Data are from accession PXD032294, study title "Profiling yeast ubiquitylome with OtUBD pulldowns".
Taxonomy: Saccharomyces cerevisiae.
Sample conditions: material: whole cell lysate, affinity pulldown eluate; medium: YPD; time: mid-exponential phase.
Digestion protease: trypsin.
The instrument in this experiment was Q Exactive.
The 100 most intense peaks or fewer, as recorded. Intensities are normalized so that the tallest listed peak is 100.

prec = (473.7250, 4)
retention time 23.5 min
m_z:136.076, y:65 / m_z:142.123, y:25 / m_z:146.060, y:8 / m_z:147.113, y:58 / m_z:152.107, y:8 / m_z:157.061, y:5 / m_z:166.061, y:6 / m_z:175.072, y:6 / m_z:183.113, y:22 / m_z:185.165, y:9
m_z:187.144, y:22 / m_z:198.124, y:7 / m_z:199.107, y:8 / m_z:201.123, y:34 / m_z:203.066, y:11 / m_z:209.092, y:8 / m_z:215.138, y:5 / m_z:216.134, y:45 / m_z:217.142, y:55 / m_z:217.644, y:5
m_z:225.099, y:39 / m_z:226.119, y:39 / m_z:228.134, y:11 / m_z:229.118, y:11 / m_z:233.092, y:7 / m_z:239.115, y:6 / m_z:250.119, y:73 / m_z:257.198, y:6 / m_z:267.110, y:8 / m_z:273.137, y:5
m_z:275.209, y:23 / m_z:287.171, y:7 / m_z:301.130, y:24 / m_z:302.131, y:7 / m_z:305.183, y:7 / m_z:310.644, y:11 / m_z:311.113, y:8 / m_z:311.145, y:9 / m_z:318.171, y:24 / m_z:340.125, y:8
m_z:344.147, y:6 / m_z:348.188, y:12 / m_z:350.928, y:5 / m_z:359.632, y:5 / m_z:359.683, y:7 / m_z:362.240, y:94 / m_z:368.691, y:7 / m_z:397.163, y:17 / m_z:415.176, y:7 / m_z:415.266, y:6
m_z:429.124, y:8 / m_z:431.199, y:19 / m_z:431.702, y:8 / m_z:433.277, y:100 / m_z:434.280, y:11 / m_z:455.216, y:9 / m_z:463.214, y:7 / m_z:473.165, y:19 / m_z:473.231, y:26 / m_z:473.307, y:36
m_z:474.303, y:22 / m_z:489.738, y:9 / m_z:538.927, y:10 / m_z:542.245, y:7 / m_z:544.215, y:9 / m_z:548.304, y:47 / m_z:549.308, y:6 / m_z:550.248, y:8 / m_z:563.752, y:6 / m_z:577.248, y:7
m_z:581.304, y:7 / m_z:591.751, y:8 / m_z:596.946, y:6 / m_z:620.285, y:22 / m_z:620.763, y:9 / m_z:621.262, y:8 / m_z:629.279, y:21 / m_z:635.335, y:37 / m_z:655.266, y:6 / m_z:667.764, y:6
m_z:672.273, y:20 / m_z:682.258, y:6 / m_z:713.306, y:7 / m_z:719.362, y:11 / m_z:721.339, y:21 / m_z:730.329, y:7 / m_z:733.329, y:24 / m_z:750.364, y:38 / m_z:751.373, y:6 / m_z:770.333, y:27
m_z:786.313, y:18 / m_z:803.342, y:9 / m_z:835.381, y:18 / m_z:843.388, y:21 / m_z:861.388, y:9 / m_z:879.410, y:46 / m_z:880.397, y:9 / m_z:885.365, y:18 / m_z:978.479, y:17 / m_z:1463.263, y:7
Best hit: NYHEQNKVEDSDASKK (prob. 0.99)
Modifications: none
Elemental formula: C78H122N24O31
Precursor error: +0.1 ppm
Bonds covered: 14 of 15
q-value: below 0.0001
Taxon: Saccharomyces cerevisiae
Precursor neutral mass: 1890.871 Da
Order taken from the database: N1-Y2
Assignments: 136.076 (imm(Y)), 147.113 (y1), 175.072 (internal DS-CO), 198.124 (internal SK-H2O), 201.123 (internal VE-CO), 203.066 (internal DS), 216.134 (internal SK), 217.142 (y4^2), 217.644 (y4^2 isotope), 229.118 (internal VE), 239.115 (internal HE-CO), 250.119 (a2), 257.198 (y2-H2O), 267.110 (internal HE), 273.137 (internal YH-CO), 275.209 (y2), 287.171 (internal ASK), 301.130 (internal YH), 302.131 (internal YH isotope), 318.171 (y6^2), 344.147 (internal VED), 362.240 (y3), 397.163 (b3-H2O), 415.176 (b3), 415.266 (y4-H2O), 431.199 (y8-H2O^2), 431.702 (y8-H2O^2 isotope), 433.277 (y4), 434.280 (y4 isotope), 489.738 (y9^2), 538.927 (y14^3), 544.215 (b4), 548.304 (y5), 549.308 (y5 isotope), 620.763 (b10-NH3^2), 621.262 (b10-NH3^2 isotope), 629.279 (b10^2), 635.335 (y6), 672.273 (b5), 733.329 (y7-NH3), 750.364 (y7), 751.373 (y7 isotope), 786.313 (b6), 861.388 (y8-H2O), 879.410 (y8), 978.479 (y9)